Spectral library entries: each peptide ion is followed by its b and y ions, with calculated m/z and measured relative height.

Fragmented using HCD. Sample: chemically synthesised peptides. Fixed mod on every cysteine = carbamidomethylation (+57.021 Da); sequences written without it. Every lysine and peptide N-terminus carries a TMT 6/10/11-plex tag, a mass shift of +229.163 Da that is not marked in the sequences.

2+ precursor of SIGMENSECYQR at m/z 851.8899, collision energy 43
'175.119': 67.0 y1;
'303.178': 11.0 y2;
'317.202': 100.0 b1;
'430.286': 31.0 b2;
'466.241': 16.0 y3;
'487.308': 62.0 b3;
'618.348': 37.0 b4;
'626.271': 27.0 y4;
'747.391': 44.0 b5;
'755.314': 8.0 y5;
'842.346': 10.0 y6;
'861.434': 23.0 b6;
'948.466': 10.0 b7;
'956.389': 20.0 y7;
'1077.508': 16.0 b8;
'1085.432': 8.0 y8;
'1273.494': 15.0 y10;
'1386.578': 8.0 y11;
'1528.661': 9.0 b11

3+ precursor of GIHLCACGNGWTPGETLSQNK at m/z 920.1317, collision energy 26
'376.276': 12.0 y1;
'400.276': 4.0 b2;
'441.247': 3.0 b6²⁺;
'490.319': 12.0 y2;
'521.262': 6.0 b7²⁺;
'537.335': 6.0 b3;
'549.773': 3.0 b8²⁺;
'601.833': 100.0 y9²⁺;
'606.794': 17.0 b9²⁺;
'618.377': 13.0 y3;
'635.305': 46.0 b10²⁺;
'650.419': 11.0 b4;
'652.356': 31.0 y10²⁺;
'705.409': 29.0 y4;
'728.345': 31.0 b11²⁺;
'778.869': 67.0 b12²⁺;
'810.449': 4.0 b5;
'818.493': 12.0 y5;
'827.395': 4.0 b13²⁺;
'859.439': 3.0 y14²⁺;
'881.486': 7.0 b6;
'970.951': 5.0 b16²⁺;
'1041.517': 4.0 b7;
'1048.584': 5.0 y7;
'1071.009': 3.0 b18²⁺;
'1105.605': 8.0 y8;
'1202.658': 81.0 y9;
'1212.582': 5.0 b9;
'1269.603': 3.0 b10;
'1303.706': 16.0 y10;
'1455.682': 6.0 b11;
'1556.730': 10.0 b12

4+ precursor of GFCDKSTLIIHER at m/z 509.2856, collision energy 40
'175.119': 70.0 y1;
'221.114': 31.0 y3²⁺;
'277.656': 10.0 y4²⁺;
'287.192': 20.0 b1;
'304.162': 26.0 y2;
'334.198': 2.0 y5²⁺;
'434.260': 42.0 b2;
'441.220': 91.0 y3;
'533.791': 70.0 b5²⁺;
'534.294': 37.0 y11³⁺;
'554.305': 100.0 y4;
'577.307': 49.0 b6²⁺;
'594.291': 14.0 b3;
'627.831': 88.0 b7²⁺;
'663.409': 3.0 y9²⁺;
'667.389': 56.0 y5;
'684.373': 47.0 b8²⁺;
'709.318': 45.0 b4;
'740.915': 7.0 b9²⁺;
'780.473': 19.0 y6;
'881.520': 7.0 y7;
'968.552': 6.0 y8

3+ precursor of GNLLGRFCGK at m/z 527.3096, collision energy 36
'287.192': 8.1 b1;
'297.168': 13.5 y3²⁺;
'370.702': 8.1 y4²⁺;
'376.276': 52.7 y1;
'401.235': 39.2 b2;
'420.766': 37.8 b6²⁺;
'433.297': 77.1 y2;
'477.263': 9.5 y6²⁺;
'494.301': 5.4 b7²⁺;
'514.319': 100.0 b3;
'533.805': 14.9 y7²⁺;
'590.347': 8.1 y8²⁺;
'593.328': 74.3 y3;
'627.403': 43.2 b4;
'647.369': 18.9 y9²⁺;
'684.424': 24.3 b5;
'740.396': 72.9 y4;
'896.497': 12.2 y5

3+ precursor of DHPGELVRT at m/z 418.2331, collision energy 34
'120.066': 2.0 y1;
'241.632': 13.0 b2²⁺;
'276.167': 5.0 y2;
'290.158': 2.0 b3²⁺;
'318.669': 8.0 b4²⁺;
'345.197': 90.0 b1;
'375.235': 12.0 y3;
'383.190': 12.0 b5²⁺;
'386.222': 54.0 y7²⁺;
'439.732': 3.0 b6²⁺;
'482.256': 100.0 b2;
'488.319': 21.0 y4;
'617.362': 24.0 y5;
'674.383': 85.0 y6;
'765.373': 1.0 b5;
'771.436': 17.0 y7

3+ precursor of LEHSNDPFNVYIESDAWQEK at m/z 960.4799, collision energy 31
'343.254': 2.6 b1;
'376.276': 25.6 y1;
'463.232': 25.6 b6²⁺;
'472.297': 5.1 b2;
'505.318': 25.6 y2;
'511.759': 10.3 b7²⁺;
'585.293': 15.4 b8²⁺;
'609.356': 7.7 b3;
'633.377': 35.9 y3;
'642.315': 100.0 b9²⁺;
'691.849': 100.0 b10²⁺;
'696.388': 5.1 b4;
'773.380': 28.2 b11²⁺;
'810.431': 7.7 b5;
'819.456': 33.3 y4;
'829.922': 7.7 b12²⁺;
'890.493': 28.2 y5;
'894.444': 7.7 b13²⁺;
'925.458': 64.1 b6;
'995.473': 10.3 b15²⁺;
'1005.520': 15.4 y6;
'1022.510': 2.6 b7;
'1030.992': 5.1 b16²⁺;
'1092.552': 30.8 y7;
'1169.579': 5.1 b8;
'1204.571': 5.1 y18²⁺;
'1221.595': 41.0 y8;
'1283.622': 10.3 b9;
'1334.679': 23.1 y9;
'1382.690': 12.8 b10;
'1497.742': 23.1 y10;
'1545.754': 7.7 b11

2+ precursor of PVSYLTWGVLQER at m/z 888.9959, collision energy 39
'175.119': 100.0 y1;
'304.162': 9.0 y2;
'327.223': 10.0 b1;
'426.291': 67.0 b2;
'432.220': 10.0 y3;
'513.323': 60.0 b3;
'545.304': 22.0 y4;
'644.373': 8.0 y5;
'676.387': 49.0 b4;
'701.394': 27.0 y6;
'789.471': 59.0 b5;
'887.473': 28.0 y7;
'890.518': 50.0 b6;
'988.521': 32.0 y8;
'1076.598': 8.0 b7;
'1101.605': 20.0 y9;
'1133.619': 33.0 b8;
'1232.688': 15.0 b9;
'1264.668': 17.0 y10;
'1351.700': 30.0 y11;
'1450.769': 9.0 y12;
'1602.873': 10.0 b12

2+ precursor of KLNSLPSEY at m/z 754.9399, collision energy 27
'182.081': 2.0 y1;
'311.124': 4.0 y2;
'398.156': 4.0 y3;
'451.297': 36.0 b4²⁺;
'495.209': 57.0 y4;
'507.839': 100.0 b5²⁺;
'556.366': 8.0 b6²⁺;
'587.428': 7.0 b1;
'599.882': 27.0 b7²⁺;
'608.293': 3.0 y5;
'664.403': 77.0 b8²⁺;
'700.512': 4.0 b2;
'814.555': 9.0 b3;
'901.587': 23.0 b4;
'1014.671': 66.0 b5;
'1198.756': 3.0 b7

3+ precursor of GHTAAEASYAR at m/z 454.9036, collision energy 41
'175.119': 80.0 y1;
'212.629': 100.0 b2²⁺;
'246.156': 18.8 y2;
'263.153': 68.2 b3²⁺;
'287.192': 40.0 b1;
'298.671': 29.4 b4²⁺;
'409.219': 9.4 y3;
'424.251': 95.3 b2;
'496.251': 36.5 y4;
'525.298': 7.1 b3;
'567.289': 58.8 y5;
'596.335': 9.4 b4;
'696.331': 36.5 y6;
'767.368': 41.2 y7;
'838.405': 5.9 y8

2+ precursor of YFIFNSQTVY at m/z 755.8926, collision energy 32
'182.081': 6.0 y1;
'281.150': 7.0 y2;
'393.234': 8.0 b1;
'540.302': 23.0 b2;
'653.386': 100.0 b3;
'800.454': 83.0 b4;
'914.497': 83.0 b5;
'1001.529': 50.0 b6;
'1129.588': 23.0 b7;
'1230.636': 12.0 b8

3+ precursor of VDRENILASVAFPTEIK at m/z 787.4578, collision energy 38
'300.687': 2.0 b3²⁺;
'329.239': 2.0 b1;
'365.208': 2.0 b4²⁺;
'376.276': 62.0 y1;
'408.755': 23.0 y5²⁺;
'422.230': 9.0 b5²⁺;
'444.266': 7.0 b2;
'478.772': 12.0 b6²⁺;
'482.289': 5.0 y6²⁺;
'489.360': 42.0 y2;
'535.314': 26.0 b7²⁺;
'570.832': 41.0 b8²⁺;
'614.348': 100.0 b9²⁺;
'618.402': 31.0 y3;
'663.883': 55.0 b10²⁺;
'699.401': 85.0 b11²⁺;
'719.450': 36.0 y4;
'772.935': 12.0 b12²⁺;
'816.503': 93.0 y5;
'843.452': 2.0 b5;
'956.536': 3.0 b6;
'963.571': 15.0 y6;
'1034.608': 9.0 y7;
'1069.620': 4.0 b7;
'1133.677': 1.0 y8;
'1140.657': 4.0 b8;
'1220.709': 2.0 y9;
'1227.689': 8.0 b9;
'1291.746': 2.0 y10;
'1326.758': 4.0 b10;
'1397.795': 9.0 b11;
'1544.863': 5.0 b12

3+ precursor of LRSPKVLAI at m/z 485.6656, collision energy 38
'132.102': 76.2 y1;
'203.139': 85.7 y2;
'250.181': 90.5 b2²⁺;
'293.697': 23.8 b3²⁺;
'316.223': 4.8 y3;
'342.224': 19.0 b4²⁺;
'343.254': 28.6 b1;
'478.821': 33.3 y7²⁺;
'499.355': 14.3 b2;
'520.853': 42.9 b5²⁺;
'556.871': 42.9 y8²⁺;
'570.387': 100.0 b6²⁺;
'586.387': 9.5 b3;
'626.929': 57.1 b7²⁺;
'662.447': 19.0 b8²⁺;
'683.440': 14.3 b4;
'869.602': 19.0 y6;
'956.634': 14.3 y7